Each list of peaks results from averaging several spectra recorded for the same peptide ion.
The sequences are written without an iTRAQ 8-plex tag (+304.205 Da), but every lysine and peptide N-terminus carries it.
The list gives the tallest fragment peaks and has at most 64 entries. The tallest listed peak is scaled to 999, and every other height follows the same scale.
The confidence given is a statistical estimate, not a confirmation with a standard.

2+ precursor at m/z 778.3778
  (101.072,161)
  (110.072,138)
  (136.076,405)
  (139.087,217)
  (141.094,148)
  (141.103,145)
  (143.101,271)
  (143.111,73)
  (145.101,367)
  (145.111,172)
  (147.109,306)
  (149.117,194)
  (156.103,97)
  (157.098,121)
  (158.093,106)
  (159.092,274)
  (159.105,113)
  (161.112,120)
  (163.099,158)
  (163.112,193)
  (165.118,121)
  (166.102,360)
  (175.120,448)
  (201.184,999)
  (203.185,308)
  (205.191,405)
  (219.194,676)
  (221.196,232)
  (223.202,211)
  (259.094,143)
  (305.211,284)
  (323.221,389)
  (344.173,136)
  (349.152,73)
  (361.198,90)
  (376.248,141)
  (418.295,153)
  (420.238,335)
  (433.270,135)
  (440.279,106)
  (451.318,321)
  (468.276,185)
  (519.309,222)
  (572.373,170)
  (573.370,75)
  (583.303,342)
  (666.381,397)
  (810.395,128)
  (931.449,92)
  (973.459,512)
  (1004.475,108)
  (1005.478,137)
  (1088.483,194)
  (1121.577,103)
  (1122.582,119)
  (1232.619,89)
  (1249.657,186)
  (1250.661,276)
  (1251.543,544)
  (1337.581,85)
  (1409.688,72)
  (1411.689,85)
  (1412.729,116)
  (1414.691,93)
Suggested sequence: YDYGQYTWR 99%
PTMs: only the fixed ones | Chemical formula: C66[13C]7H98N17[15N]O20 | Calculated monoisotopic mass: 1554.7410 Da | Explained intensity: 25% | Backbone bonds with an ion: 6 of 8
Fragment assignments: 175.120 [y1 +R], 361.198 [y2 +W], 810.395 [y6], 973.459 [y7 +Y], 1088.483 [y8 +D], 468.276 [b1 +Y], 583.303 [b2 +D], 931.449 [b5 +YGQ], 158.093 [y1-NH3], 344.173 [y2-NH3], 440.279 [a1], 349.152 [internal-YGQ], 101.072 [immonium Q], 136.076 [immonium Y], 159.092 [immonium W], 305.211 [tag ion]

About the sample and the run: The sample was taken from Escherichia coli. Acquired with HCD fragmentation.